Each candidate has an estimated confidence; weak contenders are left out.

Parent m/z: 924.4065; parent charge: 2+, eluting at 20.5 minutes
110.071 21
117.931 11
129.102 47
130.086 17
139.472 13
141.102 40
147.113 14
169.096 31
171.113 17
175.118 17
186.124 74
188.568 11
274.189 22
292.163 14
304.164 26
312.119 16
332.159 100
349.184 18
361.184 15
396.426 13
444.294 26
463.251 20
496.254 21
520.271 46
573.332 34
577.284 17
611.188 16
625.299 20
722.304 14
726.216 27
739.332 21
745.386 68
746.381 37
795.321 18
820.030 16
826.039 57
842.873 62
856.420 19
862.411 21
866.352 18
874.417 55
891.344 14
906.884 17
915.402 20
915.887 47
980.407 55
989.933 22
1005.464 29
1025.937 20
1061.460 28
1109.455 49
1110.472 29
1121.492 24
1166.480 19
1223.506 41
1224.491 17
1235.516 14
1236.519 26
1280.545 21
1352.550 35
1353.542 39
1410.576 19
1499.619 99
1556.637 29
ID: YK[+57.0215]FENWGAC[+57.0215]DGGTGTK (45%) / [+57.0215]-YKFENWGAC[+57.0215]DGGTGTK (30%)
Assignments (best match):
- 147.11: y1
- 463.25: y5
- 520.27: y6
- 795.32: y8
- 866.35: y9
- 1109.46: y11
- 1223.51: y12
- 1352.55: y13
- 1499.62: y14
- 842.87: y15 2+
- 349.18: b2
- 496.25: b3
- 625.30: b4
- 739.33: b5
- 129.10: y1-H2O
- 130.09: y1-NH3
- 332.16: b2-NH3
- 722.30: b5-NH3
- 915.40: p-H2O 2+
- 915.89: p-NH3 2+
- 1353.54: y13 13C

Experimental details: organism=Homo sapiens. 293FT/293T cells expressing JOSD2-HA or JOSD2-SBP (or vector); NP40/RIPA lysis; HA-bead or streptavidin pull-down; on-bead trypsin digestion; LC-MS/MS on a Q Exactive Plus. The protease used was trypsin. Mass spectrometer: Q Exactive Plus. Fragmentation method: HCD.